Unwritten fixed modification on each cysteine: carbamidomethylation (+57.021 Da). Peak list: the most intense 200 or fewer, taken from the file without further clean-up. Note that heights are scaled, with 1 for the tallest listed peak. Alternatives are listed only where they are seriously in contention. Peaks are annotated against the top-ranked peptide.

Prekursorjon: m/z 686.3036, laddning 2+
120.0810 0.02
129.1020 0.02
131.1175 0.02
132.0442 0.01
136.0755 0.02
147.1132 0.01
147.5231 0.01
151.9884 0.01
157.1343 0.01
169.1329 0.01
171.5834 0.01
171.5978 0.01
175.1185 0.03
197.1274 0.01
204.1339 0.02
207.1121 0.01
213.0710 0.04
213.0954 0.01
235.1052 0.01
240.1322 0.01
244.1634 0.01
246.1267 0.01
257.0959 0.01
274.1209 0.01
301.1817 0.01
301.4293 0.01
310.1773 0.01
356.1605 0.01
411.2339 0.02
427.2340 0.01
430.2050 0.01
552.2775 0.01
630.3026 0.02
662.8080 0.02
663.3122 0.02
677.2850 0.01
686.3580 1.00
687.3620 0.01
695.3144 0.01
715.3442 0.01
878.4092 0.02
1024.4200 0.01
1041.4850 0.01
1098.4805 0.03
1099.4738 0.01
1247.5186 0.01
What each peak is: 129.10 = y1-H2O, 136.08 = Imm-Y, 147.11 = y1, 246.13 = a2, 274.12 = b2, 310.18 = y2, 552.28 = y4, 715.34 = y5, 878.41 = y6, 1041.49 = y7, 1098.48 = y8
First choice: LCGYYYNQYK
Confidence: 99%
Modifications: only the fixed ones | Molecular formula: C64H86N14O18S | Precursor error: -2.8 ppm | Protein: Voltage-gated chloride channel TMC4 (tmc4, A0ACD6B5K0) | Position in protein: 446-455 | Protein's organism: Danio rerio | Measured neutral mass: 1370.593 Da | Residues the ladder does not order: L1-C2, N7-Q8

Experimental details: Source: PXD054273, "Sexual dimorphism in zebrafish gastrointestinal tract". The biological source of the sample is Danio rerio. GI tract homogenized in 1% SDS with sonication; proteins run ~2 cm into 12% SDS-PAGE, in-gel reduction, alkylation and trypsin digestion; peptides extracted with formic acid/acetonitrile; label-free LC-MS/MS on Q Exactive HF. Experimental condition: material: gastrointestinal tract. Digestion of the proteins employed trypsin. Instrument: Q Exactive HF; fragmentation: HCD.